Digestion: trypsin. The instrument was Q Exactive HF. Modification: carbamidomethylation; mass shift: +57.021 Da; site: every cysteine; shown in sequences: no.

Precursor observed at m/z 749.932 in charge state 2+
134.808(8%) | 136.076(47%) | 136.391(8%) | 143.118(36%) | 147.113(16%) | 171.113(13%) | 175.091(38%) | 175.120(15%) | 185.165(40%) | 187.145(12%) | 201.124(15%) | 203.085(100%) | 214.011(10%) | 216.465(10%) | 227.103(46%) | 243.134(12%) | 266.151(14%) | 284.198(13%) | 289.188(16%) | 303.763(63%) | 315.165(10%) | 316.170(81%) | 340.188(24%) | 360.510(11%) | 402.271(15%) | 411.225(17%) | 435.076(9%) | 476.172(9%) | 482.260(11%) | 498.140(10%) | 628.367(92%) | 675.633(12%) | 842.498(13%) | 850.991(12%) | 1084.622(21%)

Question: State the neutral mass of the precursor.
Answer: 1497.849 Da, where the mass equals 2 times (m/z − 1.00728).

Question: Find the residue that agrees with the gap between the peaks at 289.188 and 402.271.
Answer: Observed 113.083, residue mass 113.084, matched to leucine or isoleucine (L/I).

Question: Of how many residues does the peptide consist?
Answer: Number of residues: 14.

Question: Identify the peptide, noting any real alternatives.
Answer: MALVLETLPEIAAK
Match probability: 0.99

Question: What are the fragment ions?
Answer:
- 147.113: y(1)
- 175.091: a(2)
- 201.124: y(2)-NH3
- 203.085: b(2)
- 227.103: int. PE
- 243.134: int. LE
- 284.198: int. ALV
- 289.188: y(3)
- 316.170: b(3)
- 340.188: int. LPE
- 402.271: y(4)
- 411.225: int. PEIA
- 482.260: int. PEIAA
- 628.367: y(6)
- 842.498: y(8)
- 1084.622: y(10)